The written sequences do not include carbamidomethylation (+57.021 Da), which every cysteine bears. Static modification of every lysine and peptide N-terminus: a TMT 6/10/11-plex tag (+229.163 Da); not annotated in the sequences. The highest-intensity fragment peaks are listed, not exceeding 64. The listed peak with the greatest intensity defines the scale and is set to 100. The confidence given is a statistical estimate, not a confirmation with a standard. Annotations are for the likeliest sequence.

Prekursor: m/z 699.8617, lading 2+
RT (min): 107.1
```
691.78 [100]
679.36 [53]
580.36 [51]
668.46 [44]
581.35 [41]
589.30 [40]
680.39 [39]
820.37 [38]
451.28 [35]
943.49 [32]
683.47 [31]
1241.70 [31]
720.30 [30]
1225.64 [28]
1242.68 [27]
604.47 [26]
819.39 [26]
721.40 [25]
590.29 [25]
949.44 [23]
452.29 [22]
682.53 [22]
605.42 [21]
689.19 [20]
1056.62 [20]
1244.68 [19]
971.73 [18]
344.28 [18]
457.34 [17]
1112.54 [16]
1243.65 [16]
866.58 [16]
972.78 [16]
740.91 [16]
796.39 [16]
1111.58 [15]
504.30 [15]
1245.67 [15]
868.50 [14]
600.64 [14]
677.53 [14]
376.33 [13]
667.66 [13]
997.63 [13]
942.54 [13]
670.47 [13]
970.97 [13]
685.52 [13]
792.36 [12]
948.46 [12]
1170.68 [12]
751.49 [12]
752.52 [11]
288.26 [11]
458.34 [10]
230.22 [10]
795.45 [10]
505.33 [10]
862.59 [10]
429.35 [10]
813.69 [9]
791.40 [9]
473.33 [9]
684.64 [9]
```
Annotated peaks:
* 795.45 = y6
* 942.54 = y7 +F
* 344.28 = b1 +N
* 457.34 = b2 +L
* 604.47 = b3 +F
* 751.49 = b4 +F
* 429.35 = a2
* 691.78 = parent-NH3²⁺
Best hit: NLFFNMNNR (good, 90%)
Modified residues: only the fixed ones
Formula: C59[13C]4H96N17[15N]O16S
Calculated monoisotopic mass: 1397.7077 Da
Bonds covered: 4 of 8
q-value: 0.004
Protein's organism: Homo sapiens

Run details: Source species: Homo sapiens. Enzyme: trypsin. Instrument = Orbitrap Fusion Lumos; fragmentation = CID. Low-resolution MS/MS; allow 0.5 m/z on fragment masses.